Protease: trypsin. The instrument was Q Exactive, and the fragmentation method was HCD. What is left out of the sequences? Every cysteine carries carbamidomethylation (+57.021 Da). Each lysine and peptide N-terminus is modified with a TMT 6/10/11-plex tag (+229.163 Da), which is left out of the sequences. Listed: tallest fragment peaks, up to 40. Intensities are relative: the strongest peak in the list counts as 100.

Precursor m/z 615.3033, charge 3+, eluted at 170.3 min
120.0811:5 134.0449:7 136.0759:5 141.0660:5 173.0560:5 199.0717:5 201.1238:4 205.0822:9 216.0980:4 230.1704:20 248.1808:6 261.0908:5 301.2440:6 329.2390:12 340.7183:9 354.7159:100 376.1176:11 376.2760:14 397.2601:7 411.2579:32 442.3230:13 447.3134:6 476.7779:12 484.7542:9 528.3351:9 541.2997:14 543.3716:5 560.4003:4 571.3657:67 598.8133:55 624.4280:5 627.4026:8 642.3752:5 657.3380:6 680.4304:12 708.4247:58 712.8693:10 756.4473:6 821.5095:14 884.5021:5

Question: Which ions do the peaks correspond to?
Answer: y1 at 134.0449, y2 at 205.0822, b1 at 329.2390, b2 at 442.3230, b3 at 571.3657, b4 at 708.4247, b4²⁺ at 354.7159, b5 at 821.5095, b5²⁺ at 411.2579, b6²⁺ at 476.7779, b7²⁺ at 541.2997, b8²⁺ at 598.8133, b10²⁺ at 712.8693, a1 at 301.2440, a3 at 543.3716, a4 at 680.4304, int TN at 216.0980, int ME at 261.0908, int MED at 376.1176, intact tag at 230.1704

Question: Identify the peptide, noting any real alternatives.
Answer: VIEHIMEDLDTNAD
Certainty: 99%